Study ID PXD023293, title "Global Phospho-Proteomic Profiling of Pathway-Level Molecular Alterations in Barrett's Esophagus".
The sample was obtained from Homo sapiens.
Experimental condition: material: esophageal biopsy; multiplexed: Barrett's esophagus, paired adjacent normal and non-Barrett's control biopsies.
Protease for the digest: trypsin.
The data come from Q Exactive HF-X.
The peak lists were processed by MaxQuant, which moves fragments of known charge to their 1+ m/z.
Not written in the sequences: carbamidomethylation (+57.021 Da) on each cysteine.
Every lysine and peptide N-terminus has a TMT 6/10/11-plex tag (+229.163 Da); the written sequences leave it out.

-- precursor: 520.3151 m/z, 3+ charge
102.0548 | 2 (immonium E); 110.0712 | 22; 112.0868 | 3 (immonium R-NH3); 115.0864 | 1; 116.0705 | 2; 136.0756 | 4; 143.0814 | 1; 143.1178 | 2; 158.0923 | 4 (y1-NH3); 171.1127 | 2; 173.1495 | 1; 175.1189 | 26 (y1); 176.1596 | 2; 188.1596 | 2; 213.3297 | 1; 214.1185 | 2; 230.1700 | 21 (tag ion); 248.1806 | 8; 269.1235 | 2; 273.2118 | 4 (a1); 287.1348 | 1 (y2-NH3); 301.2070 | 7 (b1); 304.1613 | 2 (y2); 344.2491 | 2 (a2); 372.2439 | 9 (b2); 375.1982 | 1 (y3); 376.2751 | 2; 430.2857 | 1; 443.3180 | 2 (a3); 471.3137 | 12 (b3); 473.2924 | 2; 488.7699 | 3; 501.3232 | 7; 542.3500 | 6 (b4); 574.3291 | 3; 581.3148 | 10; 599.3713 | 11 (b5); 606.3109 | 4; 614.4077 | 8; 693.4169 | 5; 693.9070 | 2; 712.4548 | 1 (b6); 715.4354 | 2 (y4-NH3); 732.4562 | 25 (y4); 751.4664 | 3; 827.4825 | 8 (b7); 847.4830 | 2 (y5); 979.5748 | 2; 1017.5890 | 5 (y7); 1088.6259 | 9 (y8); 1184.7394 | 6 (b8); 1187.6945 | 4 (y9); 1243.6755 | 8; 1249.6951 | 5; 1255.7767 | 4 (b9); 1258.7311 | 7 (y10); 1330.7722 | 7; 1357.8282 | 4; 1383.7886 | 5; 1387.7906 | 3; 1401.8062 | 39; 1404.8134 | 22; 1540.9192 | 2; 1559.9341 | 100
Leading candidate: AAVAGLDKAER
Estimated confidence: 0.99
Alternative assignments: -
Calculated monoisotopic mass: 1557.9244 Da
Observed mass: 1557.923 Da
Residues the ladder does not order: none